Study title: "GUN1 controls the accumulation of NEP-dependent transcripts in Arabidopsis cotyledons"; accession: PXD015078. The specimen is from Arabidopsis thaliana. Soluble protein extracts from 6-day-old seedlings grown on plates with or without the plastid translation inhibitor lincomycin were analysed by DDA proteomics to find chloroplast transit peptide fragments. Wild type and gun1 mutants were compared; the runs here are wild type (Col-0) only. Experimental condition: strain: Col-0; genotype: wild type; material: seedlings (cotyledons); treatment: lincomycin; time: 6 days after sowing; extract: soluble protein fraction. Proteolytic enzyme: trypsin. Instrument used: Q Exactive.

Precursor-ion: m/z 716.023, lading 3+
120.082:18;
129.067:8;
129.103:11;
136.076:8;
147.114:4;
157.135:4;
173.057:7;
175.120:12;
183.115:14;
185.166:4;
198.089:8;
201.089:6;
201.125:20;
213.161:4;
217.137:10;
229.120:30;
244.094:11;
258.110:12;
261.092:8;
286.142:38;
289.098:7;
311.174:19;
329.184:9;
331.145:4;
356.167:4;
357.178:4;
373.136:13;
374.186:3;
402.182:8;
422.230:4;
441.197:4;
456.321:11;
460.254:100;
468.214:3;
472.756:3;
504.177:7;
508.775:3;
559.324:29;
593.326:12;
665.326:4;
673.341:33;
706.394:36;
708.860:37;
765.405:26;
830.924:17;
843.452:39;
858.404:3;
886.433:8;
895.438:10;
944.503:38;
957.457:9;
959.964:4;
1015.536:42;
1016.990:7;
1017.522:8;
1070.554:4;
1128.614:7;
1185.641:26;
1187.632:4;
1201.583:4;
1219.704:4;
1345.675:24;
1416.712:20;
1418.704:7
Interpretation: LDGAEMLAC(cam)GLATHFVPSTR (confidence 99%)
Elemental formula: C92H148N26O29S2
Theoretical neutral mass: 2145.0347 Da
Matched intensity: 82%
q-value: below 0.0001
Neutral mass: 2145.047 Da
Interpreted peaks:
120.082,immonium F
129.067,internal GA
173.057,internal DG
175.120,y1
201.089,internal AE
201.125,a2
229.120,b2
244.094,internal DGA
258.110,internal GAE
261.092,internal EM
286.142,b3
289.098,internal AC(cam)G
329.184,a4
331.145,internal C(cam)GL
357.178,b4
373.136,internal DGAE
402.182,internal LAC(cam)G
422.230,y7^2
460.254,y4
468.214,b5-H2O
472.756,y8^2
559.324,y5
593.326,y11^2
673.341,y12^2
706.394,y6
708.860,y13^2
765.405,y14^2
830.924,y15^2
843.452,y7
886.433,y16-H2O^2
895.438,y16^2
944.503,y8
1015.536,y9
1016.990,y19^2
1128.614,y10
1185.641,y11
1345.675,y12
1416.712,y13